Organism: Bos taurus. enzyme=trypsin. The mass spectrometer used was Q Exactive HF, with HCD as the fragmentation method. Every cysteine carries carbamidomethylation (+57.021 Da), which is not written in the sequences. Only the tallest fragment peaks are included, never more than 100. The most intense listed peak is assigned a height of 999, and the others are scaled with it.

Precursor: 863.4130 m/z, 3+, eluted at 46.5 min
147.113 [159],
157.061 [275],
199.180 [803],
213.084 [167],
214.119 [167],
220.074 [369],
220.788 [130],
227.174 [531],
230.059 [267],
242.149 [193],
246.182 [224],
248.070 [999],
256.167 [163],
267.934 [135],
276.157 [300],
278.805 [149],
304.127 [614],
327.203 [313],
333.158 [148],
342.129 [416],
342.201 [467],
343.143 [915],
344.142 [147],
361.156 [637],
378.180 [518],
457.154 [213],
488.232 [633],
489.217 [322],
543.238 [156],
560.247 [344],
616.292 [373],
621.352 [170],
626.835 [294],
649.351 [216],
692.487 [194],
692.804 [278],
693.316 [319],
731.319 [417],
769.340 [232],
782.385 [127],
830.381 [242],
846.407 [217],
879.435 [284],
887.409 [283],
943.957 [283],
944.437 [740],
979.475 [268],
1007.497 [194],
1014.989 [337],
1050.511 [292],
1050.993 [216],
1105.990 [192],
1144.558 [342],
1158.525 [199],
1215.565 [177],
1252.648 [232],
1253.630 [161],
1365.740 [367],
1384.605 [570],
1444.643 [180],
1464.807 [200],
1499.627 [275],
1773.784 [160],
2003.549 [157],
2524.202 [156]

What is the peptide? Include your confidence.
CSLQAAAILDTNDAHQTETSSQVK
ID confidence: 99%

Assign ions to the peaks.
y1 +K (147.113), y2 +V (246.182), y6 (649.351), y8 +TE (879.435), y9 +Q (1007.497), y13 (1444.643), y16 2+ +LDT (887.409), y17 2+ +I (943.957), y18 2+ +A (979.475), y19 2+ +A (1014.989), y20 2+ +A (1050.511), b2 +CS (248.070), b3 +L (361.156), b4 +Q (489.217), b5 +A (560.247), b11 (1144.558), b2-H2O (230.059), b3-H2O (343.143), b16-H2O 2+ (846.407), a2 (220.074), a3 (333.158), int. AAA (214.119), int. AAI (256.167), int. AAAI (327.203), int. ILD (342.201)